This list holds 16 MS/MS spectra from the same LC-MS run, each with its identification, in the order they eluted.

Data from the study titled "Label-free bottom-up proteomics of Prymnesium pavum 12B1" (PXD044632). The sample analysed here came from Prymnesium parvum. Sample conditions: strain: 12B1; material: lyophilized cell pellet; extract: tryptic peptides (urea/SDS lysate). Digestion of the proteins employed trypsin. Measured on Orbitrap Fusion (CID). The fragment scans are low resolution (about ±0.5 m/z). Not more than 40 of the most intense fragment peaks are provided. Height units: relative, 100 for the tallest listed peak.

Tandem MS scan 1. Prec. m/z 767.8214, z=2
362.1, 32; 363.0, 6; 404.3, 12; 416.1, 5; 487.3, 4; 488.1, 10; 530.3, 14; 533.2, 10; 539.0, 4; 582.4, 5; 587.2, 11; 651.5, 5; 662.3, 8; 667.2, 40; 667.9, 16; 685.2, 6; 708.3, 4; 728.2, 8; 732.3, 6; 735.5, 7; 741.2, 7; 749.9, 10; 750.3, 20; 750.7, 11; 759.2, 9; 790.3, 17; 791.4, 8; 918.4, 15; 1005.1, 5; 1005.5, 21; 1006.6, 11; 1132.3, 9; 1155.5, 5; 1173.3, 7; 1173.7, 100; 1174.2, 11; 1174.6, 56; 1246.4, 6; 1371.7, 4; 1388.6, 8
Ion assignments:
m/z 404.3: y4
m/z 533.2: y5 +E
m/z 662.3: y6 +E
m/z 790.3: y7 +Q
m/z 918.4: y8 +Q
m/z 1005.5: y9 +S
m/z 539.0: y10^2 +A
m/z 1173.7: y11 +P
m/z 587.2: y11^2
m/z 667.2: y12^2 +C[Carbamidomethyl]
m/z 362.1: b3 +SNC[Carbamidomethyl]
m/z 530.3: b5 +PA
m/z 1246.4: b11
m/z 1388.6: b13 +AA
m/z 1155.5: y11-H2O
m/z 728.2: b7-NH3
m/z 363.0: b3 isotope
m/z 791.4: y7 isotope
m/z 1006.6: y9 isotope
Proposed peptide: SNC[Carbamidomethyl]PASQQEEDAAK, very strong
Formula: C59H95N19O27S
Mass error: -5.4 ppm
Matched intensity: 61%

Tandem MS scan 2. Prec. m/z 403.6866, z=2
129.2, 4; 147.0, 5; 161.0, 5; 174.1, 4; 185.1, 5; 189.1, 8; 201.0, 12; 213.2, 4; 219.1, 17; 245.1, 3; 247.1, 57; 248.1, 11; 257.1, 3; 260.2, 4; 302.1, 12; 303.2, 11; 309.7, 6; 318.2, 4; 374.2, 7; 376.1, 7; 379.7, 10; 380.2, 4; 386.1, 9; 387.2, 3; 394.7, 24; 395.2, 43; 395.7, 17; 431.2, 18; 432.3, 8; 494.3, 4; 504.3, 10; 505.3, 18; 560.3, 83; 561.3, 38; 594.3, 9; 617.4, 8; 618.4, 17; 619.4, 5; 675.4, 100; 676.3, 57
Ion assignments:
m/z 147.0: y1 +K
m/z 260.2: y2 +L
m/z 374.2: y3 +N
m/z 431.2: y4 +G
m/z 560.3: y5 +E
m/z 675.4: y6 +D
m/z 247.1: b2 +MD
m/z 376.1: b3 +E
m/z 219.1: a2
m/z 394.7: prec-H2O^2
m/z 561.3: y5 isotope
m/z 676.3: y6 isotope
Proposed peptide: MDEGNLK, very strong
Formula: C32H55N9O13S
Mass error: -6.6 ppm
Matched intensity: 62%

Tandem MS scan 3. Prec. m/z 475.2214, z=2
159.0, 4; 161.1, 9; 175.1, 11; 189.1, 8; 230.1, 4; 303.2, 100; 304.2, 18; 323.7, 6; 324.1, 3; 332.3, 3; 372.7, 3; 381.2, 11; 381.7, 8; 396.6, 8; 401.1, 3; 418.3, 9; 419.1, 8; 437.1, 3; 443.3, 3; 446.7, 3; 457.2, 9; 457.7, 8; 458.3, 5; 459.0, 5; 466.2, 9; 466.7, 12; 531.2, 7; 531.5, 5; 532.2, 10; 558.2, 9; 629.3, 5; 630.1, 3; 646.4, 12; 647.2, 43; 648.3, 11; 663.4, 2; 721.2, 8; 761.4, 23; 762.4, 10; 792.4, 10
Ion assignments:
m/z 175.1: y1 +R
m/z 303.2: y2 +K
m/z 418.3: y3 +D
m/z 646.4: y5 +DL
m/z 323.7: y5^2
m/z 761.4: y6 +D
m/z 381.2: y6^2
m/z 446.7: y7^2 +M
m/z 189.1: b2 +GM
m/z 419.1: b4 +DD
m/z 532.2: b5 +L
m/z 647.2: b6 +D
m/z 401.1: b4-H2O
m/z 161.1: a2
m/z 466.2: prec-H2O^2
m/z 648.3: b6 isotope
m/z 762.4: y6 isotope
Proposed peptide: GMDDLDKR, very strong
Formula: C37H64N12O15S
Mass error: -5.5 ppm
Matched intensity: 67%

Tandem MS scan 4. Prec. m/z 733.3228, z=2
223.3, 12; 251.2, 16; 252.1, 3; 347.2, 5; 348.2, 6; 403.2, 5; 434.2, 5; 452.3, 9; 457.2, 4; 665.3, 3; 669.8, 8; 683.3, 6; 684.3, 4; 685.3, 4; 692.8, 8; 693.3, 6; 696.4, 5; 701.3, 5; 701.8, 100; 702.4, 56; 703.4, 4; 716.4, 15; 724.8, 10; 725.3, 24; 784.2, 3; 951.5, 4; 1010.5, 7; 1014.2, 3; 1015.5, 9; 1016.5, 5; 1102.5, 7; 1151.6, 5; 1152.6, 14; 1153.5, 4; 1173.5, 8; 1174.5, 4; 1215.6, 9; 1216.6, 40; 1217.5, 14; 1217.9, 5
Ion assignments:
m/z 457.2: y3 +YM[Oxidation]K
m/z 683.3: y5 +PE
m/z 1215.6: y10
m/z 251.2: b2 +HI
m/z 452.3: b4 +NS
m/z 696.4: b6 +PM[Oxidation]
m/z 665.3: y5-H2O
m/z 347.2: b3-H2O
m/z 348.2: b3-NH3
m/z 434.2: b4-H2O
m/z 223.3: a2
m/z 725.3: prec-NH3^2
Proposed peptide: HINSPM[Oxidation]SPEYM[Oxidation]K, strong
Formula: C62H96N16O21S2
Mass error: -4.6 ppm
Matched intensity: 22%

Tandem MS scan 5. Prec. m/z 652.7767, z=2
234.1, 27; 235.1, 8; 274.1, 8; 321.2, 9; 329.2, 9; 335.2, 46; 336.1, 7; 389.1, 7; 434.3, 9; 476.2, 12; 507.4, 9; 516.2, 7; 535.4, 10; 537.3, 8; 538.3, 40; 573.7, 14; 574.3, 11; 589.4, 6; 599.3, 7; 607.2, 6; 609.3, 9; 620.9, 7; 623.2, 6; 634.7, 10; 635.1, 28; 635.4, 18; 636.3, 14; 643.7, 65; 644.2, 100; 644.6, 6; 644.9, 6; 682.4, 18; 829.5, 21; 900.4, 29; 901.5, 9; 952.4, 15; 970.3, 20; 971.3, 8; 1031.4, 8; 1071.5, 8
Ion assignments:
m/z 234.1: y2 +SK
m/z 335.2: y3 +T
m/z 434.3: y4 +V
m/z 535.4: y5 +T
m/z 682.4: y6 +M[Oxidation]
m/z 829.5: y7 +M[Oxidation]
m/z 900.4: y8 +A
m/z 1031.4: y9 +M
m/z 516.2: y9^2
m/z 573.7: y10^2 +D
m/z 274.1: b3 +GTD
m/z 476.2: b5 +MA
m/z 623.2: b6 +M[Oxidation]
m/z 970.3: b9 +M[Oxidation]TV
m/z 1071.5: b10 +T
m/z 507.4: y9-H2O^2
m/z 952.4: b9-H2O
m/z 643.7: prec-H2O^2
m/z 901.5: y8 isotope
m/z 971.3: b9 isotope
Proposed peptide: GTDMAM[Oxidation]M[Oxidation]TVTSK, very strong
Formula: C50H89N13O21S3
Mass error: -5.3 ppm
Matched intensity: 53%

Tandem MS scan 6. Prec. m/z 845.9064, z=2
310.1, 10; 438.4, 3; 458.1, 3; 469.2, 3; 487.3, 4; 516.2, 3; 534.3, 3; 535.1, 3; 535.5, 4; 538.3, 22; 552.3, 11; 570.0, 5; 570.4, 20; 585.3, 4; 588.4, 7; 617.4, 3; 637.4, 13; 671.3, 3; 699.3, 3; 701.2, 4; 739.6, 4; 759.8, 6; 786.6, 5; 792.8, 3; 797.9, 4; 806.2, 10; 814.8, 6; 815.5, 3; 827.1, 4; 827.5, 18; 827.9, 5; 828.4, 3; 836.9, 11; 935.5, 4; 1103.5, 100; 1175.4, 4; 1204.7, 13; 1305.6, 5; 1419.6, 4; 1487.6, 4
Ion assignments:
m/z 806.2: y8
m/z 935.5: y9 +E
m/z 1103.5: y11 +PA
m/z 552.3: y11^2
m/z 1204.7: y12 +T
m/z 1305.6: y13 +T
m/z 1419.6: y14 +N
m/z 759.8: y15^2 +V
m/z 487.3: b5
m/z 588.4: b6 +T
m/z 1487.6: b15
m/z 469.2: b5-H2O
m/z 570.4: b6-H2O
m/z 836.9: prec-H2O^2
Proposed peptide: ATVNTTPAEGSSELEGK, very strong
Formula: C69H115N19O30
Mass error: -4.4 ppm
Matched intensity: 58%

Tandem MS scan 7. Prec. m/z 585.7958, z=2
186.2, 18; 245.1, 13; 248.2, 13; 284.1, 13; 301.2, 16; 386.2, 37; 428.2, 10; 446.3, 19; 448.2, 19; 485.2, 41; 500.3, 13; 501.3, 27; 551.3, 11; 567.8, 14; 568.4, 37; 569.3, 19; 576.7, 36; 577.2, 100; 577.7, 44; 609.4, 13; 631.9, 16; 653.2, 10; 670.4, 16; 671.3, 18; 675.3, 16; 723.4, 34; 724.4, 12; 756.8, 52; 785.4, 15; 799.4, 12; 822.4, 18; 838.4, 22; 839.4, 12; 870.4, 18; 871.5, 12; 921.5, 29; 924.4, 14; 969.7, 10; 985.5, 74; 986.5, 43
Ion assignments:
m/z 446.3: y4
m/z 609.4: y5 +Y
m/z 723.4: y6 +N
m/z 838.4: y7 +D
m/z 985.5: y8 +F
m/z 186.2: b2 +GK
m/z 448.2: b4 +FD
m/z 428.2: y4-H2O
m/z 577.2: prec-H2O^2
m/z 577.7: prec-NH3^2
m/z 724.4: y6 isotope
m/z 839.4: y7 isotope
m/z 986.5: y8 isotope
Proposed peptide: GKFDNYSLAR, very strong
Formula: C52H79N15O16
Mass error: -5.0 ppm
Matched intensity: 43%

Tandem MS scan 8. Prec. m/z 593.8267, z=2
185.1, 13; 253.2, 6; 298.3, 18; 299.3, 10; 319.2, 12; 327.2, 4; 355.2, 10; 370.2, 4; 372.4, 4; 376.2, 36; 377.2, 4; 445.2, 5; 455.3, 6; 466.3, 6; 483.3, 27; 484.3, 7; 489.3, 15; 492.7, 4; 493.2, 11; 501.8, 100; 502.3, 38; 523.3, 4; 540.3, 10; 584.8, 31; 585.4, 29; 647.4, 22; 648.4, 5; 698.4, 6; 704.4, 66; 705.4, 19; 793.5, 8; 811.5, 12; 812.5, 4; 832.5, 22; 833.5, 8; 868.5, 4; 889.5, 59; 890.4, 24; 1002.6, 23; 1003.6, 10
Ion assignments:
m/z 319.2: y3 +GSR
m/z 376.2: y4 +G
m/z 489.3: y5 +L
m/z 647.4: y7 +GT
m/z 704.4: y8 +G
m/z 832.5: y9 +Q
m/z 889.5: y10 +G
m/z 445.2: y10^2
m/z 1002.6: y11 +L
m/z 501.8: y11^2
m/z 185.1: b2 +AI
m/z 298.3: b3 +L
m/z 355.2: b4 +G
m/z 483.3: b5 +Q
m/z 540.3: b6 +G
m/z 698.4: b8 +GT
m/z 811.5: b9 +L
m/z 868.5: b10 +G
m/z 466.3: b5-NH3
m/z 523.3: b6-NH3
m/z 793.5: b9-H2O
m/z 327.2: a4
m/z 455.3: a5
m/z 584.8: prec-H2O^2
m/z 377.2: y4 isotope
m/z 484.3: b5 isotope
m/z 648.4: y7 isotope
m/z 705.4: y8 isotope
m/z 812.5: b9 isotope
m/z 833.5: y9 isotope
m/z 890.4: y10 isotope
m/z 1003.6: y11 isotope
Proposed peptide: AILGQGGTLGGSR, very strong
Formula: C49H87N17O17
Mass error: -6.5 ppm
Matched intensity: 85%

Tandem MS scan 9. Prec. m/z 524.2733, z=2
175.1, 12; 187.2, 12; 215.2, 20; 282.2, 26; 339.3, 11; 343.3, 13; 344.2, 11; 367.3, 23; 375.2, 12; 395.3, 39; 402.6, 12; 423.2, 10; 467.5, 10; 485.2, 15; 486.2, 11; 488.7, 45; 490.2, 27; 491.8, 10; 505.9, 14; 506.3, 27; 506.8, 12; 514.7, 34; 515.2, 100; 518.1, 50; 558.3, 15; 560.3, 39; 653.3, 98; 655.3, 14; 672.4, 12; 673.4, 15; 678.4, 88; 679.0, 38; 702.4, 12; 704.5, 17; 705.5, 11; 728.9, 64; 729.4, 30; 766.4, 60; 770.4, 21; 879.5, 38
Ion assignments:
m/z 175.1: y1 +R
m/z 375.2: y3 +AE
m/z 490.2: y4 +D
m/z 653.3: y5 +Y
m/z 766.4: y6 +L
m/z 879.5: y7 +L
m/z 488.7: y8^2 +P
m/z 282.2: b3 +APL
m/z 395.3: b4 +L
m/z 558.3: b5 +Y
m/z 673.4: b6 +D
m/z 655.3: b6-H2O
m/z 367.3: a4
m/z 515.2: prec-H2O^2
Proposed peptide: APLLYDAER, very strong
Formula: C47H74N12O15
Mass error: -7.3 ppm
Matched intensity: 46%

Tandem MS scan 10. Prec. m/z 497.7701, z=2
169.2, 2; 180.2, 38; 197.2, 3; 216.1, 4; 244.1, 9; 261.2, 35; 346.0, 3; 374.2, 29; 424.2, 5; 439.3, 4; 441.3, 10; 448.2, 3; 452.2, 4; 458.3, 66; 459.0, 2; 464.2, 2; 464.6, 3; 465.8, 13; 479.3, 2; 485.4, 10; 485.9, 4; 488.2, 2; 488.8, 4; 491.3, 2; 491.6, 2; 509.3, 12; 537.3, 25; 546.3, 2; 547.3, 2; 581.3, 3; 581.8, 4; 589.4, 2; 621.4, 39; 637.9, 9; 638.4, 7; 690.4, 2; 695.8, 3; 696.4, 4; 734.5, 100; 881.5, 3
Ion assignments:
m/z 458.3: y4
m/z 621.4: y5 +Y
m/z 734.5: y6 +L
m/z 881.5: y7 +M[Oxidation]
m/z 261.2: b2 +IM[Oxidation]
m/z 374.2: b3 +L
m/z 537.3: b4 +Y
m/z 439.3: b7^2 +PSR
m/z 509.3: a4
m/z 441.3: y4-NH3 or y7^2
m/z 488.8: prec-H2O^2
Proposed peptide: IM[Oxidation]LYPSRV, very strong
Formula: C45H75N11O12S
Mass error: -6.1 ppm
Matched intensity: 69%

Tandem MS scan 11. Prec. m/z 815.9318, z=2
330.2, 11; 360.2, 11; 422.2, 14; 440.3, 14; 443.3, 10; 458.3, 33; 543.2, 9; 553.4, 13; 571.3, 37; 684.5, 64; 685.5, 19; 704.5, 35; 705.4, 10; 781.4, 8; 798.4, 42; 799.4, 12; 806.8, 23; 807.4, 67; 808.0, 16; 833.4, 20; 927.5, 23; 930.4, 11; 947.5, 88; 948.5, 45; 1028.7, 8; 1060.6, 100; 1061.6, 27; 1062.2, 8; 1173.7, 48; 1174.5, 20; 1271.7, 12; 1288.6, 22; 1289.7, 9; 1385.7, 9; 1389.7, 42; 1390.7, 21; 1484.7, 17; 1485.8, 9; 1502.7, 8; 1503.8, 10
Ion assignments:
m/z 360.2: y3 +NVK
m/z 704.5: y6 +TNE
m/z 833.4: y7 +E
m/z 947.5: y8 +N
m/z 1060.6: y9 +I
m/z 1173.7: y10 +I
m/z 1288.6: y11 +D
m/z 1389.7: y12 +T
m/z 1502.7: y13 +L
m/z 458.3: b4
m/z 571.3: b5 +I
m/z 684.5: b6 +I
m/z 798.4: b7 +N
m/z 927.5: b8 +E
m/z 1028.7: b9 +T
m/z 1271.7: b11 +NE
m/z 1385.7: b12 +N
m/z 1484.7: b13 +V
m/z 930.4: y8-NH3
m/z 440.3: b4-H2O
m/z 553.4: b5-H2O
m/z 781.4: b7-NH3
m/z 807.4: prec-H2O^2
m/z 685.5: b6 isotope
m/z 705.4: y6 isotope
m/z 799.4: b7 isotope
m/z 948.5: y8 isotope
m/z 1061.6: y9 isotope
m/z 1174.5: y10 isotope
m/z 1289.7: y11 isotope
m/z 1390.7: y12 isotope
m/z 1485.8: b13 isotope
Proposed peptide: KLTDIINETNENVK, very strong
Formula: C69H119N19O26
Mass error: -5.1 ppm
Matched intensity: 90%

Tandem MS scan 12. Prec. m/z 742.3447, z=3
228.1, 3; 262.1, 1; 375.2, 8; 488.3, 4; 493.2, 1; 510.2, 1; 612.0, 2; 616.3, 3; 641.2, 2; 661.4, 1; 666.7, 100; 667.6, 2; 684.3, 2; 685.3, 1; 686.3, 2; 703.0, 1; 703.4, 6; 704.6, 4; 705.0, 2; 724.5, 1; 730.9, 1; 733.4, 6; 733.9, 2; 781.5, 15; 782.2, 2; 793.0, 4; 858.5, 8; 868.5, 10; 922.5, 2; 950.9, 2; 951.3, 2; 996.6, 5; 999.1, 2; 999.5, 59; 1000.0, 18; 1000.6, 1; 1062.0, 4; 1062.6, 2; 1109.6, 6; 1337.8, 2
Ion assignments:
m/z 793.0: y13^2
m/z 858.5: y14^2 +M
m/z 922.5: y15^2 +Q
m/z 950.9: y16^2 +G
m/z 999.5: y17^2 +P
m/z 666.7: y17^3
m/z 705.0: y18^3 +N
m/z 228.1: b2 +IN
Proposed peptide: INPGQMSNEDQTKFDTLMR, strong
Formula: C92H149N27O33S2
Mass error: -5.8 ppm
Matched intensity: 60%

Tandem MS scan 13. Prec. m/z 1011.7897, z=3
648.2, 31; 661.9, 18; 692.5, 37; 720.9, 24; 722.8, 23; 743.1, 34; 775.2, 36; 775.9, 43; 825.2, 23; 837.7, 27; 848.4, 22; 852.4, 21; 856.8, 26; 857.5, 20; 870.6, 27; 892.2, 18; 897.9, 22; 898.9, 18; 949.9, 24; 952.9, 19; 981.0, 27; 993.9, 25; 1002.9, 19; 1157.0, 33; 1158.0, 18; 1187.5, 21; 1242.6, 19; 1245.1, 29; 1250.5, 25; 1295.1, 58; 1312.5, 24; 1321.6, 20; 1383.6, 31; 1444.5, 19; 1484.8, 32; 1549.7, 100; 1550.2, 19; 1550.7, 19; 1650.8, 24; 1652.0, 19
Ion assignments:
m/z 1250.5: y11
m/z 1321.6: y12 +A
m/z 1549.7: y14 +PM
m/z 775.2: y14^2
m/z 1650.8: y15 +T
m/z 1295.1: y24^2
m/z 870.6: b8
m/z 1312.5: b12
m/z 1383.6: b13 +A
m/z 692.5: b13^2
m/z 1484.8: b14 +T
m/z 743.1: b14^2
m/z 856.8: b16^2 +PM
m/z 892.2: b17^2 +A
m/z 949.9: b18^2 +D
m/z 1444.5: b27^2
m/z 852.4: b8-H2O or y16-H2O^2
m/z 1652.0: y15 isotope
Proposed peptide: IESDPKEAENQAATPMADDDSVC[Carbamidomethyl]ADIIK, strong
Formula: C124H201N33O51S2
Mass error: -3.9 ppm
Matched intensity: 53%

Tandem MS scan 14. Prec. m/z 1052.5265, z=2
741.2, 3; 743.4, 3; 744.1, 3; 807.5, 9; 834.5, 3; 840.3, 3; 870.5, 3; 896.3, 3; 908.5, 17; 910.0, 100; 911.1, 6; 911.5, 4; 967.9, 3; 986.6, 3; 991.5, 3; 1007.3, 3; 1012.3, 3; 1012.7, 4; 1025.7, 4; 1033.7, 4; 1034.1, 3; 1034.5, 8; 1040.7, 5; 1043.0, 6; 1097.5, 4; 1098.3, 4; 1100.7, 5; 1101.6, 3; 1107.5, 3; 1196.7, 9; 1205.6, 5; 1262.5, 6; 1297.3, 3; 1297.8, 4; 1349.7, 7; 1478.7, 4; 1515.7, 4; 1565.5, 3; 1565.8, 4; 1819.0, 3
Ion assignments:
m/z 807.5: y7
m/z 908.5: y8 +T
m/z 1205.6: y11 +PTV
m/z 1262.5: y12 +G
m/z 1349.7: y13 +S
m/z 1478.7: y14 +E
m/z 1565.8: y15 +S
m/z 1819.0: y18 +PGV
m/z 910.0: y18^2
m/z 1097.5: b11
m/z 1196.7: b12 +V
m/z 1297.8: b13 +T
Proposed peptide: WVPGVSESGPTVTPTGYEIK, strong
Formula: C96H146N22O31
Mass error: -6.6 ppm
Matched intensity: 63%

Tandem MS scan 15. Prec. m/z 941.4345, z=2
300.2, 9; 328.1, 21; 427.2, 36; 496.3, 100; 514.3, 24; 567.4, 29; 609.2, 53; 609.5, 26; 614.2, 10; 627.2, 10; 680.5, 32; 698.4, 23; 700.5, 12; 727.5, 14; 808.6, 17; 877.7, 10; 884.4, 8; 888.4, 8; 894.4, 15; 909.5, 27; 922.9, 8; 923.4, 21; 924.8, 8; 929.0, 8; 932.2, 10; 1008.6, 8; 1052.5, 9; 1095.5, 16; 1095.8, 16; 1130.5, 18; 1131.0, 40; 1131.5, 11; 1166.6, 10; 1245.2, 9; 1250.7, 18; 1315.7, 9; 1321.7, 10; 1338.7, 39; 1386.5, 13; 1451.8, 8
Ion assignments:
m/z 496.3: y4
m/z 567.4: y5 +A
m/z 680.5: y6 +I
m/z 808.6: y7 +Q
m/z 909.5: y8 +T
m/z 1008.6: y9 +V
m/z 1095.5: y10 +S
m/z 1338.7: y12 +NE
m/z 1451.8: y13 +I
m/z 1315.7: b12
m/z 1386.5: b13 +A
m/z 1321.7: y12-NH3
Proposed peptide: EDDAINESVTQIAFSDK, very strong
Formula: C79H124N20O33
Mass error: -5.1 ppm
Matched intensity: 40%

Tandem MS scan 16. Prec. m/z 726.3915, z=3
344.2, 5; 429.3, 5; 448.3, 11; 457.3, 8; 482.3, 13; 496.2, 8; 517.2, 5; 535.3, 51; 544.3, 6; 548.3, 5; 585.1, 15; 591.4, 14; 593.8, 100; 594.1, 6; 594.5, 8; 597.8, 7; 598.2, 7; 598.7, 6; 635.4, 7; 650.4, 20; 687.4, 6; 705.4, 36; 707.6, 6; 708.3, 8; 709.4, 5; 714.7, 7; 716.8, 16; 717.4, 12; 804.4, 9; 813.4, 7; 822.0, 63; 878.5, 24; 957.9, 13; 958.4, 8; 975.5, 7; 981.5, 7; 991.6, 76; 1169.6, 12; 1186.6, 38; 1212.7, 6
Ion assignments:
m/z 591.4: y5
m/z 705.4: y6 +N
m/z 804.4: y7 +V
m/z 975.5: y9 +GN
m/z 1186.6: y11 +PN
m/z 593.8: y11^2
m/z 650.4: y12^2 +L
m/z 822.0: y15^2 +PVF
m/z 981.5: y18^2 +YGV
m/z 535.3: b5
m/z 878.5: b8 +PVF
m/z 991.6: b9 +L
m/z 496.2: b9^2
m/z 1169.6: y11-NH3
m/z 517.2: b5-H2O
Proposed peptide: SKYGVPVFLPNGNVNPAYLK, strong
Formula: C103H157N25O27
Mass error: -7.1 ppm
Matched intensity: 70%